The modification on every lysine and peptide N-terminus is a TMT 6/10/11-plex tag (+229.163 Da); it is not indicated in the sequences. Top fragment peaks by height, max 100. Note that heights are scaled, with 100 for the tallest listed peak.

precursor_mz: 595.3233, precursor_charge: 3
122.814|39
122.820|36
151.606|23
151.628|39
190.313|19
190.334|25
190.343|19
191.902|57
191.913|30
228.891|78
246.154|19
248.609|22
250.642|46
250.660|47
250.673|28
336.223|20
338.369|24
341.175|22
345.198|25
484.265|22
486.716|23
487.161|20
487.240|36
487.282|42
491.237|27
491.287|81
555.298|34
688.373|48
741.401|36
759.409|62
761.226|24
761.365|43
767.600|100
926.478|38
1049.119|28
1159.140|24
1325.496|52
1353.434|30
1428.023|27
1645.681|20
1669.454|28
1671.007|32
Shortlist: {"N[Deamidated]ITEAVGQSVAHTAR": "high"}
Molecular formula: C72[13C]4H127N22[15N]O26; Monoisotopic mass: 1782.9427 Da; Error: +3.0 ppm; Share of listed intensity explained: 19%; Cleavages seen: 8 of 14; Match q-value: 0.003; Protein's organism: Lacticaseibacillus rhamnosus; Precursor neutral mass: 1782.948 Da; Stretches of unproven order: I2-E4, G7-Q8, S9-V10, H12-T13, A14-R15
Assigned peaks: b5 = 759.41, b4 = 688.37, y9 = 926.48, y7 = 741.40, y5 = 555.30, b1 = 345.20, y4 = 484.27, y2 = 246.15

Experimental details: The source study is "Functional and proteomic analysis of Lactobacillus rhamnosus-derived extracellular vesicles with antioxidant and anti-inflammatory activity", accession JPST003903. The sample was taken from Lacticaseibacillus rhamnosus. Sample details: strain: BS-Pro-8 (KCTC 15876BP); material: bacterial vesicles (extracellular vesicles and cell-derived vesicles, pooled); method: TMT 6-plex, nano-LC C18, Orbitrap Exploris 480; tmt channels: extracellular vesicles and cell-derived vesicles. enzyme=trypsin. Fragmented by HCD.